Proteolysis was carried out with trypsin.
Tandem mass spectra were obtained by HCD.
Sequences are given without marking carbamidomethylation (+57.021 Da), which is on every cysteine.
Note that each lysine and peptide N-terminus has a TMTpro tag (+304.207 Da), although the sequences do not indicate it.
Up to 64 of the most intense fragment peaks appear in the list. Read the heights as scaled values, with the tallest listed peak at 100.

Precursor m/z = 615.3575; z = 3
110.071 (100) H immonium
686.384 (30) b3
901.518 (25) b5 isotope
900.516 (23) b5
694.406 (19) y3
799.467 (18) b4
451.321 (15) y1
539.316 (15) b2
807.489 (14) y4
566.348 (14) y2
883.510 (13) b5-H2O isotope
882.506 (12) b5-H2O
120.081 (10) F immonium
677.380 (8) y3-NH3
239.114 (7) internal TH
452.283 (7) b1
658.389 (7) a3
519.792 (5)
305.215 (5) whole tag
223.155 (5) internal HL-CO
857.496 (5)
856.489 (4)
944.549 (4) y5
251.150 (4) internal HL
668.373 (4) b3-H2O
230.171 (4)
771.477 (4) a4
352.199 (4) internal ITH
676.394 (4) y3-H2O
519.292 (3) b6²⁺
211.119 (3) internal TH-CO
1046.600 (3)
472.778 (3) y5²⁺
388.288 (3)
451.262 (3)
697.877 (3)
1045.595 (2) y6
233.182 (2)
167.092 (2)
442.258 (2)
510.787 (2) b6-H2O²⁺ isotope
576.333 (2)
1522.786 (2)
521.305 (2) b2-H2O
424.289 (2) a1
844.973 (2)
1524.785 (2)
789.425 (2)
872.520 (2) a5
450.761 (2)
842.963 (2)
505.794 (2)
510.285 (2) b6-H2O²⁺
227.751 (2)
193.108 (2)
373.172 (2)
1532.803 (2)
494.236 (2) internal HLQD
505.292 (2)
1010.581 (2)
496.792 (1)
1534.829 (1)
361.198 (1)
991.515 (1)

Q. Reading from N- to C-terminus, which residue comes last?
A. Lysine [K].

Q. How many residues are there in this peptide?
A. Number of residues: 10.

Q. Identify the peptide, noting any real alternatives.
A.
  FSFITHLQDK | 0.99

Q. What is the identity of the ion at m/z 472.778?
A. The signal at m/z 472.778 is annotated y5²⁺: the last 5 residues (HLQDK), charge 2+.